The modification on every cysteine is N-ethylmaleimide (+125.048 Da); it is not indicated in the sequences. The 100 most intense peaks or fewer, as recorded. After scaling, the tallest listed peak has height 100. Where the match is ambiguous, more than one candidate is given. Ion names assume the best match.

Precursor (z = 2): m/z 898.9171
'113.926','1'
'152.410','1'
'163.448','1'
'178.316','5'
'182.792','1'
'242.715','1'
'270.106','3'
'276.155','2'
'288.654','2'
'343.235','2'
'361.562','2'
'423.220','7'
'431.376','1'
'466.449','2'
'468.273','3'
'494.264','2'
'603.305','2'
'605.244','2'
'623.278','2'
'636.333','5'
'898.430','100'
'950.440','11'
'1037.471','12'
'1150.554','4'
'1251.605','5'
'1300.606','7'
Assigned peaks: 950.440 y8; 1037.471 y9 +S; 1150.554 y10 +L; 1251.605 y11 +T
Plausible peptides:
  MVDEATLSPSFNMAQR [90%]
PTMs: none
Explained intensity: 17%
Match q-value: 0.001
Observed mass: 1795.820 Da
Order taken from the database: M1-A5, P9-R16

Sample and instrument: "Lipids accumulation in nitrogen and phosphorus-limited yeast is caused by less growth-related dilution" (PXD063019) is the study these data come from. Species in the dataset: Yarrowia lipolytica and Rhodotorula toruloides. Recorded for this sample: strain: IFO0880; material: cells; method: label-free data-dependent acquisition, Orbitrap Fusion Lumos. Peptides were generated by digestion with trypsin. Fragmentation method: HCD.